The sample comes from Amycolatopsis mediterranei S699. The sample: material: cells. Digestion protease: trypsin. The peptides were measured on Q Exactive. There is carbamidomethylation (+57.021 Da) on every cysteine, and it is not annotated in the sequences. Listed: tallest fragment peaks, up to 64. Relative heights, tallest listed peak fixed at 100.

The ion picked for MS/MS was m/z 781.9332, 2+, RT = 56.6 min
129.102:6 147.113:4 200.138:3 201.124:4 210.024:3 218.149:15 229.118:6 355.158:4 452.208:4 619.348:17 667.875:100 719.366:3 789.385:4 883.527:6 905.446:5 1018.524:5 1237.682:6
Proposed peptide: VEPPGAEPVAWLVAK
Estimated confidence: highly likely
Elemental formula: C74H115N17O20
Explained intensity: 88%
Bond coverage: 5 of 14
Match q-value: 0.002
Organism: Amycolatopsis mediterranei
Explained peaks: 129.10 is y1-H2O; 147.11 is y1; 200.14 is y2-H2O; 201.12 is a2; 218.15 is y2; 229.12 is b2; 355.16 is int. PGAE; 619.35 is y12++; 667.88 is y13++; 883.53 is y8; 1237.68 is y12